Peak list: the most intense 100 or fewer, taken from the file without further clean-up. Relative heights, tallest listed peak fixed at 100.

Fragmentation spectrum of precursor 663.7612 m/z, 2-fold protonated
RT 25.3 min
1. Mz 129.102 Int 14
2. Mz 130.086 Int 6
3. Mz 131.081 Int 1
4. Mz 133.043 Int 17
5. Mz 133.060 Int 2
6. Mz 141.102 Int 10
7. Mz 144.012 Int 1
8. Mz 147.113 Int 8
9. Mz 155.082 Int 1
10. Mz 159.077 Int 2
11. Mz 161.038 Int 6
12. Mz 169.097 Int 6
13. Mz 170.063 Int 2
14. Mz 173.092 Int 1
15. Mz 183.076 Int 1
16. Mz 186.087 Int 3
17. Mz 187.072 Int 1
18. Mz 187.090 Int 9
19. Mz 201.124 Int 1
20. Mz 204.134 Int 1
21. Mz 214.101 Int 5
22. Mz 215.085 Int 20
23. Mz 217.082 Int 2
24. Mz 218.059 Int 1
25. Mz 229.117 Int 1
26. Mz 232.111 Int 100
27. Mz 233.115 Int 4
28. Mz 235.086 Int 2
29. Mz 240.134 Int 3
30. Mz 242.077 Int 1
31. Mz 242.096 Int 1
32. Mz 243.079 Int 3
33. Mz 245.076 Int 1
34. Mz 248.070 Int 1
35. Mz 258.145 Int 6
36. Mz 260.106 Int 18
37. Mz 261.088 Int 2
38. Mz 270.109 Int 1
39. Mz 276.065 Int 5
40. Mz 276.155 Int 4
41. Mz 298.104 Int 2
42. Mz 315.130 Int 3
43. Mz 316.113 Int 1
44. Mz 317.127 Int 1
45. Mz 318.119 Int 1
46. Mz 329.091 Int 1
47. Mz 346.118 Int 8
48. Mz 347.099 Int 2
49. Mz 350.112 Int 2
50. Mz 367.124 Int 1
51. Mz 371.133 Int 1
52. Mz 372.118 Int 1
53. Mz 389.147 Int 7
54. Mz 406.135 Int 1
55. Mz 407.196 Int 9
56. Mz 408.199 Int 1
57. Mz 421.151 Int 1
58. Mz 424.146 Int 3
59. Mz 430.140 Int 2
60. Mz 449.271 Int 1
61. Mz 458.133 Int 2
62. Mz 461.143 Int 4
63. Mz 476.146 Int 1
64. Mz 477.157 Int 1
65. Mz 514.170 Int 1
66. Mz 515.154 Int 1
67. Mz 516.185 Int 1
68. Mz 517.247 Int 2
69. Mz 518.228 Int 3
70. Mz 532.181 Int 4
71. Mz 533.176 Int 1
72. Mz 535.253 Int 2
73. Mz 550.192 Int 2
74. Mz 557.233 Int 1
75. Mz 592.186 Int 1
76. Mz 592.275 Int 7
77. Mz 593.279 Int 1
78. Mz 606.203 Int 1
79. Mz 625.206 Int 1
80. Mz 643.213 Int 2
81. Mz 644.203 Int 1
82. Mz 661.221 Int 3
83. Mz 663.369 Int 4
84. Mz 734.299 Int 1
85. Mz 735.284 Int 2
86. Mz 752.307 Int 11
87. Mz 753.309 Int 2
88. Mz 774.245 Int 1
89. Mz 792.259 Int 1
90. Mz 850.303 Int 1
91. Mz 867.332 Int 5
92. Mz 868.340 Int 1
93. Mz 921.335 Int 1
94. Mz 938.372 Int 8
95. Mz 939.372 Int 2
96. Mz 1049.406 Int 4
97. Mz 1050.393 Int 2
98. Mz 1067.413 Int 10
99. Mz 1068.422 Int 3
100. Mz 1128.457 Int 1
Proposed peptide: C[Carbamidomethyl]VEADC[Carbamidomethyl]GQMEK [99%]
Mods: carbamidomethylation on C1 and carbamidomethylation on C6
Precursor mass error: +2.1 ppm
Backbone bonds with an ion: 9 of 10
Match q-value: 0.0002
Neutral mass: 1325.508 Da
Residues whose order the peaks leave open: C1-V2
Labelled peaks: 129.102 y(1)-H2O, 130.086 y(1)-NH3, 133.043 a(1), 147.113 y(1), 159.077 internal-AD-CO, 186.087 internal-GQ, 187.072 internal-AD, 201.124 internal-VE-CO, 218.059 internal-C[Carbamidomethyl]G, 229.117 internal-VE, 232.111 a(2), 233.115 a(2)+i, 242.096 b(2)-H2O, 243.079 internal-ME-H2O, 248.070 internal-DC[Carbamidomethyl]-CO, 258.145 y(2)-H2O, 260.106 b(2), 261.088 internal-ME, 276.065 internal-DC[Carbamidomethyl], 276.155 y(2), 298.104 internal-EAD-H2O, 316.113 internal-EAD, 317.127 internal-GQM, 346.118 internal-C[Carbamidomethyl]GQ, 347.099 internal-ADC[Carbamidomethyl], 389.147 b(3), 407.196 y(3), 408.199 y(3)+i, 461.143 internal-DC[Carbamidomethyl]GQ, 476.146 internal-EADC[Carbamidomethyl], 477.157 internal-C[Carbamidomethyl]GQM, 517.247 y(4)-H2O, 518.228 y(4)-NH3, 535.253 y(4), 592.275 y(5), 593.279 y(5)+i, 734.299 y(6)-H2O, 735.284 y(6)-NH3, 752.307 y(6), 753.309 y(6)+i, 792.259 b(7), 850.303 y(7)-NH3, 867.332 y(7), 868.340 y(7)+i, 921.335 y(8)-NH3, 938.372 y(8), 939.372 y(8)+i, 1049.406 y(9)-H2O, 1050.393 y(9)-NH3, 1067.413 y(9), 1068.422 y(9)+i

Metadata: The digestion used trypsin. The instrument used was Q Exactive.